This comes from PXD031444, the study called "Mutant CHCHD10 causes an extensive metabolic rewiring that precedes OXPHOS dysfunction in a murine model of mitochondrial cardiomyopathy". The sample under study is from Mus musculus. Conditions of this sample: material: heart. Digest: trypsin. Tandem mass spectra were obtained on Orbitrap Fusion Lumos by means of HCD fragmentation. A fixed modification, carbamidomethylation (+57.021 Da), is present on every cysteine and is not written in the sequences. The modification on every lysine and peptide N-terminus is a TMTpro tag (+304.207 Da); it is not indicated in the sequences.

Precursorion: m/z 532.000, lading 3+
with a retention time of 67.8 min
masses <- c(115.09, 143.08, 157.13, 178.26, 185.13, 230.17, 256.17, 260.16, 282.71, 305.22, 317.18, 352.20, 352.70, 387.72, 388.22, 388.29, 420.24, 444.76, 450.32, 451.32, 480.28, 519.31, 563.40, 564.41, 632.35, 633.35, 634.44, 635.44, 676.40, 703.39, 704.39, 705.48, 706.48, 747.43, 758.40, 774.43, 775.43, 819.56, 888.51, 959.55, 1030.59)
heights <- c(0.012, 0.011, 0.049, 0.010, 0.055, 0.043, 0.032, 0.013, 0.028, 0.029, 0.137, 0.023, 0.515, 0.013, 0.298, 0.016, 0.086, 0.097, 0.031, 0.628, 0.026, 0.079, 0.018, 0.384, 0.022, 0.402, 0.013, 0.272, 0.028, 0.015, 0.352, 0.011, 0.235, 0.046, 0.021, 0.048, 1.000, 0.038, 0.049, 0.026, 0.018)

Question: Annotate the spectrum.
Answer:
- y1+, 451.32
- y2+, 564.41
- y2++, 282.71
- y3+, 635.44
- y4+, 706.48
- y5+, 819.56
- b1+, 420.24
- b2+, 519.31
- b3+, 633.35
- b4+, 704.39
- b5+, 775.43
- b6+, 888.51
- b7+, 959.55
- b8+, 1030.59
- b5-NH3+, 758.40
- a4+, 676.40
- a5+, 747.43
- int. AA-CO, 115.09
- int. AA, 143.08
- int. AI-CO, 157.13
- int. AI, 185.13
- int. AAI, 256.17
- whole tag, 305.22

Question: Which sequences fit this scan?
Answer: DVNAAIAAIK
Estimated probability: 99%

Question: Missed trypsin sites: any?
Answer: Missed cleavages: none.

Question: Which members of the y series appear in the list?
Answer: y1, y2, y3, y4 and y5.

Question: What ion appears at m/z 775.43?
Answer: The signal at m/z 775.43 corresponds to b5+, namely the first 5 residues (DVNAA), charge 1+.